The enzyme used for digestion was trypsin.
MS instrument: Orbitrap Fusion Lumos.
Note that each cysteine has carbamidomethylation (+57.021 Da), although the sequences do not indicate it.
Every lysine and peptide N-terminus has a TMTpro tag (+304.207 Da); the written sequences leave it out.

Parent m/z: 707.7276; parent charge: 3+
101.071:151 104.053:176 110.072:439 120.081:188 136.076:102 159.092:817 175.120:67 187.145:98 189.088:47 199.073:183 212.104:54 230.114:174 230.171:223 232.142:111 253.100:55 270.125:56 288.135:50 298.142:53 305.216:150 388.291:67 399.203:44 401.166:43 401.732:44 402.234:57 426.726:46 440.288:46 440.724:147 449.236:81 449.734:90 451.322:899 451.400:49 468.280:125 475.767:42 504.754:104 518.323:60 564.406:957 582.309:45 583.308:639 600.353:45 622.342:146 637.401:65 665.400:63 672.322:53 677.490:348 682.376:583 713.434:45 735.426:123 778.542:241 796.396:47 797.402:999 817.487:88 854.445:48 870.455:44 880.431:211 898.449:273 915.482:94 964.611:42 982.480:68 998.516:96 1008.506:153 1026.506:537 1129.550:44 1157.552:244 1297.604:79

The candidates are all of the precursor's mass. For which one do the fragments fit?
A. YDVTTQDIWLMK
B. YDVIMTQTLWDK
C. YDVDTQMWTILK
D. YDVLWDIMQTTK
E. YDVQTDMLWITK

Candidate C: YDVDTQMWTILK.

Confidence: 99%
Annotated peaks:
* 451.322 = y1
* 564.406 = y2
* 677.490 = y3
* 778.542 = y4
* 964.611 = y5
* 468.280 = b1
* 583.308 = b2
* 682.376 = b3
* 797.402 = b4
* 898.449 = b5
* 1026.506 = b6
* 1157.552 = b7
* 1008.506 = b6-H2O
* 440.288 = a1
* 870.455 = a5
* 998.516 = a6
* 1129.550 = a7
* 212.104 = internal TQ-H2O
* 230.114 = internal TQ
* 270.125 = internal WT-H2O
* 288.135 = internal WT
* 101.071 = imm. Q
* 104.053 = imm. M
* 136.076 = imm. Y
* 159.092 = imm. W
* 305.216 = whole tag
Probable second peptide in the scan: TTDIPLEGYLLSPIQR [z=3] - y1 175.120, y5 600.353, b3 622.342, y6 713.434, b4 735.426